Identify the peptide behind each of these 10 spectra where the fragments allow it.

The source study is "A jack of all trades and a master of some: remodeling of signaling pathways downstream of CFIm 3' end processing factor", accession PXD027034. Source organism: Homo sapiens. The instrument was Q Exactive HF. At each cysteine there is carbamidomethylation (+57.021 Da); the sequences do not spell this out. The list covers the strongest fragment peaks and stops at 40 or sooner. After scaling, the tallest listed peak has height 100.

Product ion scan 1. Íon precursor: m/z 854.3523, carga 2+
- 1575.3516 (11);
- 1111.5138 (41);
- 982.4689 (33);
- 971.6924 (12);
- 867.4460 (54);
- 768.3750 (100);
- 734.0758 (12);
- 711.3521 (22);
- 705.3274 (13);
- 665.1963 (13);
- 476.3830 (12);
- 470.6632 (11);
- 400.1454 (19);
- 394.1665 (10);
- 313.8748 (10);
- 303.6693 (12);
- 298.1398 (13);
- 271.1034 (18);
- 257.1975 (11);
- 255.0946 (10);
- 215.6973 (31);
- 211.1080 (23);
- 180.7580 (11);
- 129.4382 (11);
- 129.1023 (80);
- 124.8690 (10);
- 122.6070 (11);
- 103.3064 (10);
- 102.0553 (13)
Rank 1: SNS[+79.9663]EVEDVGPTSHNR 0.55; else S[+79.9663]NSEVEDVGPTSHNR 0.45
Identified fragments, taking the likeliest candidate:
- 1575.3516 (11) n/a;
- 1111.5138 (41) y10;
- 982.4689 (33) y9;
- 971.6924 (12) n/a;
- 867.4460 (54) y8;
- 768.3750 (100) y7;
- 734.0758 (12) n/a;
- 711.3521 (22) y6;
- 705.3274 (13) n/a;
- 665.1963 (13) n/a;
- 476.3830 (12) n/a;
- 470.6632 (11) n/a;
- 400.1454 (19) b4-H3PO4;
- 394.1665 (10) n/a;
- 313.8748 (10) n/a;
- 303.6693 (12) n/a;
- 298.1398 (13) n/a;
- 271.1034 (18) b3-H3PO4;
- 257.1975 (11) n/a;
- 255.0946 (10) n/a;
- 215.6973 (31) n/a;
- 211.1080 (23) n/a;
- 180.7580 (11) n/a;
- 129.4382 (11) n/a;
- 129.1023 (80) n/a;
- 124.8690 (10) n/a;
- 122.6070 (11) n/a;
- 103.3064 (10) n/a;
- 102.0553 (13) imm. E

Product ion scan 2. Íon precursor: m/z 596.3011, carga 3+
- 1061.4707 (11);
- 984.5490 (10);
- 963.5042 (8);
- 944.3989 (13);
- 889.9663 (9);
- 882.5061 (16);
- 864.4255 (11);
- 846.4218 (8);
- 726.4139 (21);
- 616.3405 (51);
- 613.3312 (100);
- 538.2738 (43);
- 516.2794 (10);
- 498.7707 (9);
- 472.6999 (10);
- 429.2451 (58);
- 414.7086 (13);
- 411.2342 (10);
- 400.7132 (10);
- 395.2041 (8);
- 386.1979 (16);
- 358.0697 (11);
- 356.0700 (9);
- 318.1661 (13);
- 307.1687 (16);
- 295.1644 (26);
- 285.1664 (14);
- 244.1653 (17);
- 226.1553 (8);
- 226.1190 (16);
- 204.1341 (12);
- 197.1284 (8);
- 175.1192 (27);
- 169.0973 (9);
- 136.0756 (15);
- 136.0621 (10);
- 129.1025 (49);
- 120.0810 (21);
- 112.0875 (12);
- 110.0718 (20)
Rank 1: RGAPSS[+79.9663]PATGVLPSPQGK 0.70; else RGAPS[+79.9663]SPATGVLPSPQGK 0.25
Identified fragments, taking the likeliest candidate:
- 1061.4707 (11) b11;
- 984.5490 (10) n/a;
- 963.5042 (8) b11-H3PO4;
- 944.3989 (13) b10-H2O;
- 889.9663 (9) n/a;
- 882.5061 (16) y9;
- 864.4255 (11) b10-H3PO4;
- 846.4218 (8) n/a;
- 726.4139 (21) y7;
- 616.3405 (51) n/a;
- 613.3312 (100) y6;
- 538.2738 (43) b6-H3PO4;
- 516.2794 (10) y5;
- 498.7707 (9) n/a;
- 472.6999 (10) b10-H2O^2+;
- 429.2451 (58) y4;
- 414.7086 (13) n/a;
- 411.2342 (10) y4-H2O;
- 400.7132 (10) n/a;
- 395.2041 (8) n/a;
- 386.1979 (16) n/a;
- 358.0697 (11) n/a;
- 356.0700 (9) n/a;
- 318.1661 (13) b7-H3PO4^2+;
- 307.1687 (16) y6^2+;
- 295.1644 (26) n/a;
- 285.1664 (14) b3;
- 244.1653 (17) n/a;
- 226.1553 (8) n/a;
- 226.1190 (16) int PQ;
- 204.1341 (12) y2;
- 197.1284 (8) n/a;
- 175.1192 (27) n/a;
- 169.0973 (9) int AP;
- 136.0756 (15) n/a;
- 136.0621 (10) n/a;
- 129.1025 (49) y1-H2O;
- 120.0810 (21) n/a;
- 112.0875 (12) imm. R-NH3;
- 110.0718 (20) n/a

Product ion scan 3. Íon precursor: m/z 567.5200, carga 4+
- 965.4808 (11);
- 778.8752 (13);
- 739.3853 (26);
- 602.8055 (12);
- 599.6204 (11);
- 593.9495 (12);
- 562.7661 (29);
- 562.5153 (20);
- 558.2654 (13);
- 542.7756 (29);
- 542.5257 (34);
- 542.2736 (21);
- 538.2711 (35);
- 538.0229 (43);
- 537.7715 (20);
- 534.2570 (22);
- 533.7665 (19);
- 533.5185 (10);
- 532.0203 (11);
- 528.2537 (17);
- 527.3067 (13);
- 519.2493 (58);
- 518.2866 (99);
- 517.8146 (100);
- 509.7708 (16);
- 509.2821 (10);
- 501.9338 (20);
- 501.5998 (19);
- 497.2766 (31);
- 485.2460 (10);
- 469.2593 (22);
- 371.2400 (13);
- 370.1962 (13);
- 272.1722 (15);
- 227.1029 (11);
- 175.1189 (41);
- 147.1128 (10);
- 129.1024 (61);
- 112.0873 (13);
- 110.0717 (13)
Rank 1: unassigned

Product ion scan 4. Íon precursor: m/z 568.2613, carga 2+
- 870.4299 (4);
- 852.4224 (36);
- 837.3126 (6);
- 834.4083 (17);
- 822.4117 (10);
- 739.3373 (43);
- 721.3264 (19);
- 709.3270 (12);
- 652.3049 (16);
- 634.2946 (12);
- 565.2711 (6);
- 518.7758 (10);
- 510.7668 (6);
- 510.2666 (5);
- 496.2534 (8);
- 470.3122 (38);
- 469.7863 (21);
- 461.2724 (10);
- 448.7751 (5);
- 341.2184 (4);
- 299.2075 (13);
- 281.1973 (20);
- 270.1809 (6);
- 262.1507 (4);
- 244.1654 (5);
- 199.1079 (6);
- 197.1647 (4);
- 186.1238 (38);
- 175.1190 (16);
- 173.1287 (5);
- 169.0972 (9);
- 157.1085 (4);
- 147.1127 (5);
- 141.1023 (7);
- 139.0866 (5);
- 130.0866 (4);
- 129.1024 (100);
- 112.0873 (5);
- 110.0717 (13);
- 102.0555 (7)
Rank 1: GKLSSS[+79.9663]FSSR 0.70; else GKLSS[+79.9663]SFSSR 0.10; else GKLSSSFS[+79.9663]SR 0.10
Identified fragments, taking the likeliest candidate:
- 870.4299 (4) n/a;
- 852.4224 (36) y8-H3PO4;
- 837.3126 (6) y7;
- 834.4083 (17) n/a;
- 822.4117 (10) n/a;
- 739.3373 (43) y7-H3PO4;
- 721.3264 (19) n/a;
- 709.3270 (12) n/a;
- 652.3049 (16) y6-H3PO4;
- 634.2946 (12) n/a;
- 565.2711 (6) y5-H3PO4;
- 518.7758 (10) n/a;
- 510.7668 (6) n/a;
- 510.2666 (5) n/a;
- 496.2534 (8) y4;
- 470.3122 (38) n/a;
- 469.7863 (21) n/a;
- 461.2724 (10) n/a;
- 448.7751 (5) n/a;
- 341.2184 (4) n/a;
- 299.2075 (13) b3;
- 281.1973 (20) b3-H2O;
- 270.1809 (6) n/a;
- 262.1507 (4) y2;
- 244.1654 (5) n/a;
- 199.1079 (6) n/a;
- 197.1647 (4) n/a;
- 186.1238 (38) b2;
- 175.1190 (16) y1;
- 173.1287 (5) n/a;
- 169.0972 (9) b2-NH3;
- 157.1085 (4) y1-H2O;
- 147.1127 (5) n/a;
- 141.1023 (7) n/a;
- 139.0866 (5) n/a;
- 130.0866 (4) n/a;
- 129.1024 (100) n/a;
- 112.0873 (5) imm. R-NH3;
- 110.0717 (13) n/a;
- 102.0555 (7) n/a

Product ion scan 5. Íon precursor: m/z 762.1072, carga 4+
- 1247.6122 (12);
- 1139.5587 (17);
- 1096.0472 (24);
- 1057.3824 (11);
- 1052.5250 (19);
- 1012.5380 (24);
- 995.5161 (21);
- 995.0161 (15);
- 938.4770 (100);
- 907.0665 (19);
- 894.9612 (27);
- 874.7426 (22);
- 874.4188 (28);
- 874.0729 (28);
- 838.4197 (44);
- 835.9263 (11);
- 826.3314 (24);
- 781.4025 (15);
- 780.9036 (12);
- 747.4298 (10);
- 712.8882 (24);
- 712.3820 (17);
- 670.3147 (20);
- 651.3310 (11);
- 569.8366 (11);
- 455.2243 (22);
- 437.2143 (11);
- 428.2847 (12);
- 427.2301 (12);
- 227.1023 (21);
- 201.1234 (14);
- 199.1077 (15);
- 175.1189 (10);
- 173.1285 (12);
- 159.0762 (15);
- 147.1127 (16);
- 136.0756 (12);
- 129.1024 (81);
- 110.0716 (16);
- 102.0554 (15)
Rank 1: TGS[+79.9663]NISGASSDISLDEQYKHQLEETKK 0.75; else TGSNIS[+79.9663]GASSDISLDEQYKHQLEETKK 0.20
Identified fragments, taking the likeliest candidate:
- 1247.6122 (12) n/a;
- 1139.5587 (17) y19^2+;
- 1096.0472 (24) y18^2+;
- 1057.3824 (11) b11;
- 1052.5250 (19) y17^2+;
- 1012.5380 (24) y8;
- 995.5161 (21) y8-NH3;
- 995.0161 (15) y16^2+;
- 938.4770 (100) y15^2+;
- 907.0665 (19) n/a;
- 894.9612 (27) y14^2+;
- 874.7426 (22) n/a;
- 874.4188 (28) n/a;
- 874.0729 (28) n/a;
- 838.4197 (44) y13^2+;
- 835.9263 (11) n/a;
- 826.3314 (24) n/a;
- 781.4025 (15) y12^2+ isotope;
- 780.9036 (12) y12^2+;
- 747.4298 (10) y6;
- 712.8882 (24) n/a;
- 712.3820 (17) n/a;
- 670.3147 (20) b8-H3PO4;
- 651.3310 (11) n/a;
- 569.8366 (11) n/a;
- 455.2243 (22) b5-H3PO4;
- 437.2143 (11) n/a;
- 428.2847 (12) n/a;
- 427.2301 (12) n/a;
- 227.1023 (21) n/a;
- 201.1234 (14) int IS;
- 199.1077 (15) n/a;
- 175.1189 (10) n/a;
- 173.1285 (12) int IS-CO;
- 159.0762 (15) b2;
- 147.1127 (16) y1;
- 136.0756 (12) imm. Y;
- 129.1024 (81) y1-H2O;
- 110.0716 (16) imm. H;
- 102.0554 (15) imm. E

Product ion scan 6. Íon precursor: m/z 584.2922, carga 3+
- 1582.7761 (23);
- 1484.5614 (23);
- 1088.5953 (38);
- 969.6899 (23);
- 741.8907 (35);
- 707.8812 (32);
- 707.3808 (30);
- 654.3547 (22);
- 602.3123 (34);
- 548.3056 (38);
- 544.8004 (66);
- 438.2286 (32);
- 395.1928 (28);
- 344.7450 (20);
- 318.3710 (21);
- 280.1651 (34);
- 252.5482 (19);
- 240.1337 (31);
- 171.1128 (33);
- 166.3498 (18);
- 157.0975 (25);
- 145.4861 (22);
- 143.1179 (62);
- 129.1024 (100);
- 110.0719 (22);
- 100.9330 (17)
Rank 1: no peptide assigned

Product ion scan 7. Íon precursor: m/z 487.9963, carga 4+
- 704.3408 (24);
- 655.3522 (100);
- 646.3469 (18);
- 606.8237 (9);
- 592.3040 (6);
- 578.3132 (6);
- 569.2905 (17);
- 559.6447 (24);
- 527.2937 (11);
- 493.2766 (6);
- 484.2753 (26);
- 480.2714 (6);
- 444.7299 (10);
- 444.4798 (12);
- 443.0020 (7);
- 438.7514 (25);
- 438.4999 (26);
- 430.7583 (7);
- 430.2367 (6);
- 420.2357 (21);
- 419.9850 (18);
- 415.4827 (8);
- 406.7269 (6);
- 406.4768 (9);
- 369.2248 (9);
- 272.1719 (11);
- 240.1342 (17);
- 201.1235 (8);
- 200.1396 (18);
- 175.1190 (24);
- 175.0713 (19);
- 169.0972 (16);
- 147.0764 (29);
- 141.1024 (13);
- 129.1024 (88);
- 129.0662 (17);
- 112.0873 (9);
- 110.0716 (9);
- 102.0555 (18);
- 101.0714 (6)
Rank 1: no reliable match

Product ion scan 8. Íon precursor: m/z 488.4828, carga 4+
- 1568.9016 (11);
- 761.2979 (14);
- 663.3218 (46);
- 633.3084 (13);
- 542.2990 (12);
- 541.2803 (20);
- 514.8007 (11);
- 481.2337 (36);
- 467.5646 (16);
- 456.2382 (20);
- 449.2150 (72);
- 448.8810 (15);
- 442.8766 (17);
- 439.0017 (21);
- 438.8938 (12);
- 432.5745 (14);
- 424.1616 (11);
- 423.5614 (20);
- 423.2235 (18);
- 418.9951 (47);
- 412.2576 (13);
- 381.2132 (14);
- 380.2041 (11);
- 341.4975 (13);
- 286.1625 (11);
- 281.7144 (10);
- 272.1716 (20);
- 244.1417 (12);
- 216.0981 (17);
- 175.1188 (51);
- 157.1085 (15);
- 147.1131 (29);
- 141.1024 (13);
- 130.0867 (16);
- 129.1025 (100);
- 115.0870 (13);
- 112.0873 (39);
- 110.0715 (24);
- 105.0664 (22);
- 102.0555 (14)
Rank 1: unassigned

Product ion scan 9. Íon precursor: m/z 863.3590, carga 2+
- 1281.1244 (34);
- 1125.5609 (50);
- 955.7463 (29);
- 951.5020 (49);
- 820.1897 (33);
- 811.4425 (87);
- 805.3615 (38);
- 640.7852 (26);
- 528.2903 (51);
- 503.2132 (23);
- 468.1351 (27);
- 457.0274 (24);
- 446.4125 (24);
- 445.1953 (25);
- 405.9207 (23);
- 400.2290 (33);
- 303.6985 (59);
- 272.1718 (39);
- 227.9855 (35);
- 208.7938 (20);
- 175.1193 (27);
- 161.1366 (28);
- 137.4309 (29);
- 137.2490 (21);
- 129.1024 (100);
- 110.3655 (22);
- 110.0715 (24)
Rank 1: no reliable match

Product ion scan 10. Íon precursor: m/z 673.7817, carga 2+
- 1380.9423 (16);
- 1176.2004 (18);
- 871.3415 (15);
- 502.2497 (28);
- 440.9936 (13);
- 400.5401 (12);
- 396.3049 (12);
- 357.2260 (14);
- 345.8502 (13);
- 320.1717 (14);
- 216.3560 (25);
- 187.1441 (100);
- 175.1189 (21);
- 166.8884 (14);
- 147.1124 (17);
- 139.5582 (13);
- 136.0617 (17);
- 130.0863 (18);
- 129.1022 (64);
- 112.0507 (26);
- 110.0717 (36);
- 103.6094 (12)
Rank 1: unidentified